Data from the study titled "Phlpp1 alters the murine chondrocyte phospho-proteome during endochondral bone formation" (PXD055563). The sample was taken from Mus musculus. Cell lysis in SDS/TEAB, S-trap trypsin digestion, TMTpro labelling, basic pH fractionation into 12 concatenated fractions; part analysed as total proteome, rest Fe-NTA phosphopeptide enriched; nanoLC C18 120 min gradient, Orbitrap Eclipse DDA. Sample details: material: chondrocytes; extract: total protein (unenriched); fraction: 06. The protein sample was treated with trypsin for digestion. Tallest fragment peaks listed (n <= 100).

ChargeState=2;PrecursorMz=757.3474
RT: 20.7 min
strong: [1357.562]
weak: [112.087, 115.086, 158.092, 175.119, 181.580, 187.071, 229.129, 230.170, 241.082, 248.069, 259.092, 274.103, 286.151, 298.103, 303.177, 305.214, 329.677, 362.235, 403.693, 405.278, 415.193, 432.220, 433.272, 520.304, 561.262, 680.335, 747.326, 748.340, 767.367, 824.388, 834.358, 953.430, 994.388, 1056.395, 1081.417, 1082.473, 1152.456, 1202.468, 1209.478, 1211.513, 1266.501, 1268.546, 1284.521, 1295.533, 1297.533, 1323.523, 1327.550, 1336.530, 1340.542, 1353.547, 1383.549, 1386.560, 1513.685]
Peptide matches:
#1 (tmtpro)-GASC(cam)SGEEEGAR [0.99]
Elemental formula: C52[13C]7H97N17[15N]2O25S
Theoretical neutral mass: 1512.6799 Da
Explained intensity: 40%
Cleavages seen: 11 of 11
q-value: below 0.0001
Assignments: y1 at 175.119, y3 at 303.177, y4 at 432.220, y5 at 561.262, y7 at 747.326, y8 at 834.358, y9 at 994.388, y10 at 1081.417, y11 at 1152.456, b1 at 362.235, b2 at 433.272, b3 at 520.304, b4 at 680.335, b5 at 767.367, b6 at 824.388, b7 at 953.430, b8 at 1082.473, b9 at 1211.513, b10 at 1268.546, y1-NH3 at 158.092, y2-NH3 at 229.129, y3-NH3 at 286.151, y4-NH3 at 415.193, a2 at 405.278, precursor-H2O(2+) at 748.340, precursor at 1513.685, internal-SGE at 274.103, imm. R-NH3 at 112.087, whole tag at 305.214